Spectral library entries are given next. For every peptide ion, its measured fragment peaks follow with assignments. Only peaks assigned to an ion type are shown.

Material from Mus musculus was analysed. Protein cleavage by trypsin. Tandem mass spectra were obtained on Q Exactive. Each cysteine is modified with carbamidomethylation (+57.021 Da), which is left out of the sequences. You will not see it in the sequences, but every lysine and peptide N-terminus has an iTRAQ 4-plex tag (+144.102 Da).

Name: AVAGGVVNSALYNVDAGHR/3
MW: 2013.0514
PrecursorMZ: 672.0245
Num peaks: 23
110.07 24 imm. H
136.08 64 imm. Y
145.11 47 intact tag
158.09 19 y1-NH3
175.12 95 y1
214.12 13 GGV internal
244.09 16 DAG internal
315.21 9 b2
386.25 17 b3
440.24 57 y4
443.27 10 b4
500.29 72 b5
555.26 25 y5
571.37 15 a6
599.36 100 b6
654.33 18 y6
698.43 39 b7
768.38 38 y7
812.48 10 b8
881.50 10 b9-H2O
911.47 18 b18-H2O²⁺
931.44 44 y8
1044.52 26 y9
Match confidence: high